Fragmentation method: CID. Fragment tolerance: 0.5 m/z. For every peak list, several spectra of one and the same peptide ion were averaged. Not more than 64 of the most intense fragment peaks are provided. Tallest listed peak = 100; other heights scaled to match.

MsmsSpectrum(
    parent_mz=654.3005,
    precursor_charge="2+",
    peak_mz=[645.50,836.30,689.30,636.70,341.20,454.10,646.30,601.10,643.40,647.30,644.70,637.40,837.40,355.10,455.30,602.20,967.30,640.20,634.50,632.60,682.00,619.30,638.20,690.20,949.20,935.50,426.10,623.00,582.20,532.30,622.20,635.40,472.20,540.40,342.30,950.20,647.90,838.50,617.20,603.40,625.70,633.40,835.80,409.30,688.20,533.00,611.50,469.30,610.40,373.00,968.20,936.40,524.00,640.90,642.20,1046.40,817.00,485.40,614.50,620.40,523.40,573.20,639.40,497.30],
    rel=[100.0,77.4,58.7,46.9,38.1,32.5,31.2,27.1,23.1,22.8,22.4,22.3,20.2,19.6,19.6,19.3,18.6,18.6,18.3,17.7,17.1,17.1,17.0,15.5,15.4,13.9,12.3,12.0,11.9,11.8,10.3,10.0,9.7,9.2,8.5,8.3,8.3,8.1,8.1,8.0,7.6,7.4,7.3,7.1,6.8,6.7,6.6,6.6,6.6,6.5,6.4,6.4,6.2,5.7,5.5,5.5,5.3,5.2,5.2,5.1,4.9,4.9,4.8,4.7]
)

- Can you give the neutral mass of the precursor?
  The neutral mass is 1306.586 Da, from (m/z − 1.00728) × 2.

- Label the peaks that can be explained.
  341.20 is y3, 355.10 is b3-H2O, 373.00 is b3, 454.10 is b4-H2O, 472.20 is b4, 532.30 is y9++, 601.10 is b5-H2O, 619.30 is b5, 620.40 is b5 iso1, 645.50 is parent-H2O++, 688.20 is b6-H2O, 689.30 is y6, 690.20 is y6 iso1, 836.30 is y7, 837.40 is y7 iso1, 935.50 is y8, 936.40 is y8 iso1, 949.20 is b8-H2O, 950.20 is b8-H2O iso1, 967.30 is b8, 968.20 is b8 iso1

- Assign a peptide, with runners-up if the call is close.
  EDQVFSM(+15.99)NPPK
Est. probability: 99%

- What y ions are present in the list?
  y3, y6, y7, y8 and y9.

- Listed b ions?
  b3, b4, b5 and b8.